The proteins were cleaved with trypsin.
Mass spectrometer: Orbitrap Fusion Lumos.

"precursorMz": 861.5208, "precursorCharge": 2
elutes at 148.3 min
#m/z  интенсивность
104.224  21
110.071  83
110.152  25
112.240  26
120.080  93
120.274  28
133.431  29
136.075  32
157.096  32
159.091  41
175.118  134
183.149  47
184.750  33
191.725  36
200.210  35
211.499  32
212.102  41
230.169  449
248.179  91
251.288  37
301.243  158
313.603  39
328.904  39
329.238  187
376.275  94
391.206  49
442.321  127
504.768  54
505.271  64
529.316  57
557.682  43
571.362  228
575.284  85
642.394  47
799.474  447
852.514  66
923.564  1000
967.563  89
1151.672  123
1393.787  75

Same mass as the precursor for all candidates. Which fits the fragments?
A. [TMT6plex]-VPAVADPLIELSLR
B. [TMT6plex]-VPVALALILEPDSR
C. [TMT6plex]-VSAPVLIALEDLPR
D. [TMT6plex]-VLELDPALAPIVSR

D, sequence [TMT6plex]-VLELDPALAPIVSR. Totals of matched b and y ions: 3 for A, 3 for B, 3 for C and 8 for D.

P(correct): 99%
Assigned peaks:
175.118  y1+
230.169  cleaved tag
301.243  a1+
329.238  b1+
442.321  b2+
571.362  b3+
642.394  y6+
799.474  b5+
852.514  precursor-H2O++
923.564  y9+
967.563  b7+